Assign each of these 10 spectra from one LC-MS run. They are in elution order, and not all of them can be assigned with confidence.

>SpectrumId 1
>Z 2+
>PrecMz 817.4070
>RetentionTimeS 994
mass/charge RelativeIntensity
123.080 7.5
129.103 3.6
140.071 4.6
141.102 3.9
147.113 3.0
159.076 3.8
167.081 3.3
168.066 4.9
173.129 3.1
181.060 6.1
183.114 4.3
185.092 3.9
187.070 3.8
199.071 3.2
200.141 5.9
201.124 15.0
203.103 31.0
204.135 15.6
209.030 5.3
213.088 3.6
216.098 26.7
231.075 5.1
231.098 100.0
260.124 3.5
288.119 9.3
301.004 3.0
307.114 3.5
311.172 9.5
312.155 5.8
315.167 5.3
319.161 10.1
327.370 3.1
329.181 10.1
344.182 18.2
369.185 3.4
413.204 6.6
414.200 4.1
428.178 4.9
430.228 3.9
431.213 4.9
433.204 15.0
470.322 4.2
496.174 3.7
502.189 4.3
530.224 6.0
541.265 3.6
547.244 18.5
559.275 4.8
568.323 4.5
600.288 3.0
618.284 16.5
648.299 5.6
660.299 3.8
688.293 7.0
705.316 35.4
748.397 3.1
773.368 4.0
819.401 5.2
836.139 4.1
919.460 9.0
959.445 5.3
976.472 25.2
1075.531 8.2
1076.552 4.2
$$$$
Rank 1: TEISQVGTISANND(cam)K - 60%; else TEISQVGTISANNDK(cam) - 15%
The doubt is over which residue is modified.
Fragment assignments under the best match: y1-H2O+ (129.10); y1+ (147.11); int GT (159.08); int IS-CO (173.13); int IS-H2O (183.11); int IS (201.12); a2+ (203.10); b2-H2O+ (213.09); int SQ (216.10); b2+ (231.10); int ISQ-H2O (311.17); int SQV (315.17); y2+ (319.16); int ISQ (329.18); b3+ (344.18); b4-H2O+ (413.20); b4+ (431.21); y3+ (433.20); y4-NH3+ (530.22); b5-H2O+ (541.27); y4+ (547.24); b5+ (559.28); y5+ (618.28); y6-NH3+ (688.29); y6+ (705.32); y9-NH3+ (959.45); y9+ (976.47); y10+ (1075.53)

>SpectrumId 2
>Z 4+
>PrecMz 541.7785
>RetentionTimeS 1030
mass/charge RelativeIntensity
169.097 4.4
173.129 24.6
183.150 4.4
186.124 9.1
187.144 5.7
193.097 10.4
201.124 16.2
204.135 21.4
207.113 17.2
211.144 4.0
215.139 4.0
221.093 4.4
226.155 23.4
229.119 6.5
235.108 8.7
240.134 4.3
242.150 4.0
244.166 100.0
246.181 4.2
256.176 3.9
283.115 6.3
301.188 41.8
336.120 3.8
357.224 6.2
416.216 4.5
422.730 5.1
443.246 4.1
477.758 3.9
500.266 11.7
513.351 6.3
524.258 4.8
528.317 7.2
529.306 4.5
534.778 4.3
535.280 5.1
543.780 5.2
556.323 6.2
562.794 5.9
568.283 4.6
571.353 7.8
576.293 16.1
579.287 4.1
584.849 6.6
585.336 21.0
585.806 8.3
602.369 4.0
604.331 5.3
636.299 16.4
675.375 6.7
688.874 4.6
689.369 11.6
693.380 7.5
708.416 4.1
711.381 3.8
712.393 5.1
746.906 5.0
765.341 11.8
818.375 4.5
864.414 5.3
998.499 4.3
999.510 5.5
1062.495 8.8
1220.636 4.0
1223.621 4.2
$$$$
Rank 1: RVTIDK(cam)DNSTIVEGYGDPK - 55%; else RVTIDKD(cam)NSTIVEGYGDPK - 15%
The doubt is over which residue is modified.
Fragment assignments under the best match: y2-H2O+ (226.16); y2+ (244.17); b2+ (256.18); int YGD (336.12); b3+ (357.22); y4+ (416.22); b7++ (443.25); b8++ (500.27); b9-H2O++ (534.78); b9-H2O++ M+1 (535.28); b9++ (543.78); y5+ (579.29); b5+ (585.34); y6+ (636.30); y7+ (765.34); y8+ (864.41); b8+ (999.51)

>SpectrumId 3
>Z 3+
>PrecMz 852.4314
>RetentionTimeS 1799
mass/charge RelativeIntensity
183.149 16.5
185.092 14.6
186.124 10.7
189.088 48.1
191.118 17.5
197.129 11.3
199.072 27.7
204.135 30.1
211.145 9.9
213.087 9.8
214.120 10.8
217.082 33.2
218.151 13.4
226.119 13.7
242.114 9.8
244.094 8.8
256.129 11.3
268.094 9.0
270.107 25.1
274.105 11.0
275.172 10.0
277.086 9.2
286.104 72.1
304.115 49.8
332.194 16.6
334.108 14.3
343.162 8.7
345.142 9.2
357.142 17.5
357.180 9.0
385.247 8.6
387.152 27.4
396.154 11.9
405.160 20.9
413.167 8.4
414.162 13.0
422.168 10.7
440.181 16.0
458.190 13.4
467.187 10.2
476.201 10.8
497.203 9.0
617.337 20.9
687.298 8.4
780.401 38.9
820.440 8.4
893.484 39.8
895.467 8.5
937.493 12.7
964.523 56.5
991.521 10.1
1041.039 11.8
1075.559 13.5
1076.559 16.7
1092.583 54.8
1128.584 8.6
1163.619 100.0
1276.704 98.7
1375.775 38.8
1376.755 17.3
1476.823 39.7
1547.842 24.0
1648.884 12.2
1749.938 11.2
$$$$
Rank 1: TSDTAGDGTTTATVLAQAIYREGAK(cam) - 70%
Fragment assignments: y1-H2O+ (186.12); b2+ (189.09); int DT-H2O (199.07); y1+ (204.14); int DT (217.08); int AGD (244.09); int DGT (274.11); y2+ (275.17); b3-H2O+ (286.10); b3+ (304.12); y3+ (332.19); int DTAG (345.14); int ATVL (385.25); b4-H2O+ (387.15); b4+ (405.16); b5-H2O+ (458.19); b5+ (476.20); y5+ (617.34); y6+ (780.40); y7+ (893.48); y8+ (964.52); y9-NH3+ (1075.56); y9-NH3+ M+1 (1076.56); y9+ (1092.58); y10+ (1163.62); y11+ (1276.70); y12+ (1375.78); y13+ (1476.82); y14+ (1547.84); y16+ (1749.94)

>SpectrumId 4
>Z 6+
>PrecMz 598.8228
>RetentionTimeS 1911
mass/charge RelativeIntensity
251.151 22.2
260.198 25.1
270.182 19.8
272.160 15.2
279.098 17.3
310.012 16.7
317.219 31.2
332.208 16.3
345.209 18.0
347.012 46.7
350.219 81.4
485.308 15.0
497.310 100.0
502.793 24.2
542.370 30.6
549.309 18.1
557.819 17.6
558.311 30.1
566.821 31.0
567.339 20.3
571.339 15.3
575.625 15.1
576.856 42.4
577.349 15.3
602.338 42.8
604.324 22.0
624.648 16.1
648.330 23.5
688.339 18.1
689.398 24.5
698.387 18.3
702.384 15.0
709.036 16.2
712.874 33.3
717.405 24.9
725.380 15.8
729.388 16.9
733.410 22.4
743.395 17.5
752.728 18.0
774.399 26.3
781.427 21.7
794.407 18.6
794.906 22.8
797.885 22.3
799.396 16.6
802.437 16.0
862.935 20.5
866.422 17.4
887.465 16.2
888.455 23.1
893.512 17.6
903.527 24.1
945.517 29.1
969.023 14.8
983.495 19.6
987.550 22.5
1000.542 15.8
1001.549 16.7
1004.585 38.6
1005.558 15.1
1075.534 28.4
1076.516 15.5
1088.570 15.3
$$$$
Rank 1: VLHPQRASYGISDYHFALSQLAQTTLRSEIGK as its M+1 isotope - 90%
Share of listed intensity explained: 38%; Stretches of unproven order: V1-H3, P4-D13, L18-L21, T25-L26, R27-E29, I30-K32
Fragment assignments: int ALS (272.16); y3+ (317.22); b3-H2O+ (332.21); y6++ (345.21); b3+ (350.22); y9++ (502.79); y10-H2O++ (557.82); b5-NH3+ (558.31); y10++ (566.82); b15+++ (575.63); y11++ (602.34); b16+++ (624.65); b17+++ (648.33); y6+ (689.40); b13++ (712.87); b14++ (794.41); b14++ M+1 (794.91); b15++ (862.94); y8+ (903.53); y9-NH3+ (987.55); y18++ (1000.54); y9+ (1004.59)

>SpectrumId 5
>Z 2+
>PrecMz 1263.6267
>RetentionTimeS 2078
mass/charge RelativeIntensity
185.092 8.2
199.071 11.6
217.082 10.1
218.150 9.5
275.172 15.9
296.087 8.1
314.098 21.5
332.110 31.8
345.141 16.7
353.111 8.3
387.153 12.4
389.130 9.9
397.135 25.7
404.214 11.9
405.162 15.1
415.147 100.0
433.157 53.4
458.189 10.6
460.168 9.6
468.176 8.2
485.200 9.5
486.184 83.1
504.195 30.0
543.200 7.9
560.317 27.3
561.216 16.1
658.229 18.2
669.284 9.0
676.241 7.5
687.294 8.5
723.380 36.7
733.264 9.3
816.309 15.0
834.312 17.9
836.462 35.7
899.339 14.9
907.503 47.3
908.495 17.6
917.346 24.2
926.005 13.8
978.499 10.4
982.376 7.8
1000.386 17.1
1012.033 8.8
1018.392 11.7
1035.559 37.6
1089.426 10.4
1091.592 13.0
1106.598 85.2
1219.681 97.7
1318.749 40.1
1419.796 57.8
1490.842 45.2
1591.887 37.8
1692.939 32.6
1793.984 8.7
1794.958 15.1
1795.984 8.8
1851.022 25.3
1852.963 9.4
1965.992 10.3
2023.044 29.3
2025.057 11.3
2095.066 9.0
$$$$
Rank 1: (fo)-TSDTAGDGTTTATVLAQAIYREGAK - 90%
Share of listed intensity explained: 80%; Stretches of unproven order: T1-S2, A24-K25
Fragment assignments: b2-H2O+ (199.07); b2+ (217.08); y2+ (218.15); y3+ (275.17); b3-H2O+ (314.10); b3+ (332.11); int DTAG (345.14); y4+ (404.21); a4+ (405.16); b4-H2O+ (415.15); b4+ (433.16); b5-H2O+ (486.18); b5+ (504.20); b6-H2O+ (543.20); y5+ (560.32); b6+ (561.22); b7-H2O+ (658.23); b7+ (676.24); y6+ (723.38); b8+ (733.26); b9-H2O+ (816.31); b9+ (834.31); y7+ (836.46); y8+ (907.50); b10-H2O+ (917.35); y18++ (926.01); y20++ (1012.03); b11-H2O+ (1018.39); y9+ (1035.56); b12-H2O+ (1089.43); y10+ (1106.60); y11+ (1219.68); y12+ (1318.75); y13+ (1419.80); y14+ (1490.84); y15+ (1591.89); y16+ (1692.94); y17+ (1793.98); y20+ (2023.04)

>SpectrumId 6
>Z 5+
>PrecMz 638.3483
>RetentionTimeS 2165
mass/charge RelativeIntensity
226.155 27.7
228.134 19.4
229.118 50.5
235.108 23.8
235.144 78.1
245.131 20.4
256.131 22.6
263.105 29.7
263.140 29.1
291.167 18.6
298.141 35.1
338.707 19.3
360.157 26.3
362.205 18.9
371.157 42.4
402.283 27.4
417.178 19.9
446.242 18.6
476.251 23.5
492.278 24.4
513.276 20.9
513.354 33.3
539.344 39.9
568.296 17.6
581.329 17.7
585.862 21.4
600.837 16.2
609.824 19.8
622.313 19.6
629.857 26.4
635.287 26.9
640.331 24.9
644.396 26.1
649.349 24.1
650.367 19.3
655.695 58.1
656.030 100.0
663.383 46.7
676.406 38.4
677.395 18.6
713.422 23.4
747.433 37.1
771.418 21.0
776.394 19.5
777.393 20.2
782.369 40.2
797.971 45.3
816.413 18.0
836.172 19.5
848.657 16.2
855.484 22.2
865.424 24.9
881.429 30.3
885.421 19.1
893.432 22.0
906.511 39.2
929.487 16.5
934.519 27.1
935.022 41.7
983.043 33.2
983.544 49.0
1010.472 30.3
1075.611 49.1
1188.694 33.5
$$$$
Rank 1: IMDFGAFVEVLPGTDGLVHISQLAHHRVK as its M+1 isotope - 99%
Share of listed intensity explained: 48%; Stretches of unproven order: I1-M2, F4-A6, V10-L11, G13-T14, G16-V18, S21-L23, R27-K29
Fragment assignments: b2+ (245.13); int PGT (256.13); y5++ (338.71); b3+ (360.16); int PGTD (371.16); y3+ (402.28); y4+ (539.34); b6+ (635.29); y18+++ (655.70); y18+++ M+1 (656.03); y11++ (663.38); y5+ (676.41); y6+ (747.43); b7+ (782.37); y14++ (797.97); y15++ (855.48); b8+ (881.43); y17++ (934.52); y17++ M+1 (935.02); y18++ (983.04); y18++ M+1 (983.54); b9+ (1010.47); y9+ (1075.61); y10+ (1188.69)

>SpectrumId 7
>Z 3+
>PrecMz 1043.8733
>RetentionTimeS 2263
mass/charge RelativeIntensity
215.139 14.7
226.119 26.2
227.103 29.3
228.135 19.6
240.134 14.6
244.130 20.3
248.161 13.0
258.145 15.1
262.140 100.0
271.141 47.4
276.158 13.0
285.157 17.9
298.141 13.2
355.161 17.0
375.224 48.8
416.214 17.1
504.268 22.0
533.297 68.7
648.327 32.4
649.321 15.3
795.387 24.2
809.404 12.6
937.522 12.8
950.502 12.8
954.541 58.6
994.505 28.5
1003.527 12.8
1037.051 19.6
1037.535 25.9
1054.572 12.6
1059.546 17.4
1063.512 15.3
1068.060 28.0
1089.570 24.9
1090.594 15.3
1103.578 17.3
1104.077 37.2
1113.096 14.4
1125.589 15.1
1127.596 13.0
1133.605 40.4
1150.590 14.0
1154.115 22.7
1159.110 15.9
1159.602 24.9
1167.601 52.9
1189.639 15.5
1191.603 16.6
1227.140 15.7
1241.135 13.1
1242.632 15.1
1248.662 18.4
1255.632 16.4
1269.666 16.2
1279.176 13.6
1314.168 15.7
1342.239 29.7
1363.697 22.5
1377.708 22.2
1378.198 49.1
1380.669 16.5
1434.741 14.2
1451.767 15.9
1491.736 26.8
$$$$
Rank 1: QVAGTLRLDLAQYREMAAFAQFGSELDK as its M+1 isotope - 90%
Share of listed intensity explained: 49%; Stretches of unproven order: Q1-V2, A3-D9, L10-A18
Fragment assignments: int TL (215.14); b2+ (228.14); y2-H2O+ (244.13); y2+ (262.14); y3+ (375.22); y4+ (504.27); y6+ (648.33); y7+ (795.39); b9-NH3+ (937.52); b17-NH3++ (950.50); b9+ (954.54); b18++ (994.51); precursor-H2O+++ (1037.54); b19-NH3++ (1059.55); b19++ (1068.06); b20++ (1103.58); b20++ M+1 (1104.08); b21-NH3++ (1159.11); b21-NH3++ M+1 (1159.60); b21++ (1167.60); b22++ (1241.14); b23++ (1269.67); b25++ (1377.71); y24-H2O++ (1378.20); b27++ (1491.74)

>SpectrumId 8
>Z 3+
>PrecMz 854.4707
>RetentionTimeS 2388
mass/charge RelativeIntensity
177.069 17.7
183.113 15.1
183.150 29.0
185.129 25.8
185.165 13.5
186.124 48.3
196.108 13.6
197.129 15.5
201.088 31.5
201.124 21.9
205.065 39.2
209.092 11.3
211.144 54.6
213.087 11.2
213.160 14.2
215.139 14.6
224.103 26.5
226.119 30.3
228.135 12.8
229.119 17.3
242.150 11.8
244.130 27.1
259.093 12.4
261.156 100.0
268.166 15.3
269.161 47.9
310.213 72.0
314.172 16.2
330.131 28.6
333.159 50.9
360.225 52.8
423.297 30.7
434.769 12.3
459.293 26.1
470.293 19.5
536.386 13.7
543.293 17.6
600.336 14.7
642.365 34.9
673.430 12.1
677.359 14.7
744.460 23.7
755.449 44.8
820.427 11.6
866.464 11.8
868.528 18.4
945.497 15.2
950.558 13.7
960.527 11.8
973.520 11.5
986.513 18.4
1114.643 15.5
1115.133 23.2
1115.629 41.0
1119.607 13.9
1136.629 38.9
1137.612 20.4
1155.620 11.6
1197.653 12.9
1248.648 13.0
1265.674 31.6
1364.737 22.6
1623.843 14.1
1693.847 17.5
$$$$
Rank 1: M(ox)GKPLVIIAEEVEGEALATLVVNK with a sodium ion in place of a proton (+21.982 Da); the site is not settled - 90%
Fragment assignments: a2+ (177.07); int PL-CO (183.15); int IA (185.13); int LV-CO (185.17); int GK (186.12); int TL-H2O (197.13); int AE (201.09); int EV-CO (201.12); b2+ (205.07); int PL (211.14); int LV (213.16); int TL (215.14); int EV (229.12); y2-NH3+ (244.13); int EE (259.09); y2+ (261.16); b3-CH4SO+ (269.16); int PLV (310.21); int IAE (314.17); int AEE (330.13); b3+ (333.16); y3+ (360.23); int PLVI (423.30); b8++ (434.77); y4+ (459.29); b9++ (470.29); b5+ (543.29); b6+ (642.37); y6+ (673.43); y7+ (744.46); b7+ (755.45); b8+ (868.53); y18++ (960.53); b19-H2O++ (986.51); y21++ (1115.13); y21++ M+1 (1115.63); y11-NH3+ (1119.61); y11+ (1136.63); b11+ (1197.65); y12-NH3+ (1248.65); y12+ (1265.67); y13+ (1364.74); y16+ (1693.85)

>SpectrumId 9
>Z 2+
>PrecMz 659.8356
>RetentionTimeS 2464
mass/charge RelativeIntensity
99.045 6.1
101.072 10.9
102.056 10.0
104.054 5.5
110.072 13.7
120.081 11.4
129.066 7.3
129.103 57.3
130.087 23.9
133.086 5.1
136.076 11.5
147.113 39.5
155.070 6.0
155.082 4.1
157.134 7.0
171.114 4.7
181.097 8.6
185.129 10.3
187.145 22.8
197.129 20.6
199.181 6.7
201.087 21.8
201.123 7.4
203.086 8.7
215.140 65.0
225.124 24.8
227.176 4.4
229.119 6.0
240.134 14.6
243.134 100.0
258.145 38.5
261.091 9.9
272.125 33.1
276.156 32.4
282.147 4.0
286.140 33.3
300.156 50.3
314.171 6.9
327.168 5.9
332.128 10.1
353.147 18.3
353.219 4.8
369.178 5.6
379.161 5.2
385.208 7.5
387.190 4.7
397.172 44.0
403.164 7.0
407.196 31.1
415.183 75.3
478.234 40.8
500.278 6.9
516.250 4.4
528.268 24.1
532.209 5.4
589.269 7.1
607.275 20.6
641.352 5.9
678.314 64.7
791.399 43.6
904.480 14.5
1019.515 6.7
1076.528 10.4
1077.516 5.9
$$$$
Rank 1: (fo)-TIGDLIAEAMEK - 90%
Share of listed intensity explained: 83%; Stretches of unproven order: T1-I2
Fragment assignments: a1+ (102.06); immonium M (104.05); y1-H2O+ (129.10); y1-NH3+ (130.09); y1+ (147.11); int IA-CO (157.13); int IG (171.11); int IA (185.13); int LI-CO (199.18); int AE (201.09); int DL-CO (201.12); int AM (203.09); a2+ (215.14); b2-H2O+ (225.12); int LI (227.18); int DL (229.12); b2+ (243.13); y2-H2O+ (258.15); int ME (261.09); int AEA (272.13); y2+ (276.16); b3-H2O+ (282.15); int IGD (286.14); b3+ (300.16); int IAE (314.17); int EAM (332.13); int IAEA (385.21); a4+ (387.19); b4-H2O+ (397.17); int AEAM (403.16); y3+ (407.20); b4+ (415.18); y4+ (478.23); b5+ (528.27); y5-H2O+ (589.27); y5+ (607.28); b6+ (641.35); y6+ (678.31); y7+ (791.40); y8+ (904.48); y9+ (1019.52); y10+ (1076.53)

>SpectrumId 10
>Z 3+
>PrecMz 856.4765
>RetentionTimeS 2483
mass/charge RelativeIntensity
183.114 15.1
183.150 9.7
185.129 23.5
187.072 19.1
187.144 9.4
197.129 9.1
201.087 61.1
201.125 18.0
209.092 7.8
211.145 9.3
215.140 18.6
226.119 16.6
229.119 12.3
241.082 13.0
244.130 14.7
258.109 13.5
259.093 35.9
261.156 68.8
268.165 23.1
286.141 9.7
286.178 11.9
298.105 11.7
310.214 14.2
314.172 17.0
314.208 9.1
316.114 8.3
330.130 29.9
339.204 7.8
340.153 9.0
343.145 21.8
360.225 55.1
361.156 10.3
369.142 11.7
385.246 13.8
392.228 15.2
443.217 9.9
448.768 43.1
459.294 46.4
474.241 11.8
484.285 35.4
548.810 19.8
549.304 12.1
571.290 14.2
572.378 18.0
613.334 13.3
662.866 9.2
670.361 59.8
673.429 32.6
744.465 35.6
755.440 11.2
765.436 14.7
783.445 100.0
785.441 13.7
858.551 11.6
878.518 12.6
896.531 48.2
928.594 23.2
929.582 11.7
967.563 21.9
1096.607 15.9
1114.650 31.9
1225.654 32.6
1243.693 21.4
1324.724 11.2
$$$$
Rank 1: (fo)-M(ox)GKPLVIIAEEVEGEALATLVVNK - 55%
Fragment assignments: int PL-CO (183.15); int IA (185.13); int EG (187.07); int TL-CO (187.14); int TL-H2O (197.13); int AE (201.09); int EV-CO (201.13); int PL (211.15); int TL (215.14); int EV (229.12); int EE-H2O (241.08); y2-NH3+ (244.13); int GEA (258.11); int EE (259.09); y2+ (261.16); int LAT-H2O (268.17); int VEG (286.14); int LAT (286.18); int EGE-H2O (298.11); int PLV (310.21); int IAE (314.17); int TLV (314.21); int EGE (316.11); int AEE (330.13); b3-H2O+ (343.15); y3+ (360.23); b3+ (361.16); int ATLV (385.25); b7++ (392.23); int IAEE (443.22); b8++ (448.77); y4+ (459.29); b9++ (484.29); b10++ (548.81); b5+ (571.29); y5+ (572.38); b11++ (613.33); b12++ (662.87); b6+ (670.36); y6+ (673.43); y7+ (744.47); b7-H2O+ (765.44); b7+ (783.45); b8-H2O+ (878.52); b8+ (896.53); y9+ (928.59); b9+ (967.56); b10+ (1096.61); y11+ (1114.65); b11+ (1225.65); y12+ (1243.69); b12+ (1324.72)

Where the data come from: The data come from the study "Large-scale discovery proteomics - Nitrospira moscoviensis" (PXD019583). Species: Nitrospira moscoviensis. Experimental condition: strain: M-1; genome: NZ_CP011801.1; material: cells; medium: NOB mineral salts medium with nitrite; setting: membrane bioreactor, steady state; extract: membrane protein fraction (DDM solubilised). Peptides were generated by digestion with trypsin. Acquisition was done on Q Exactive.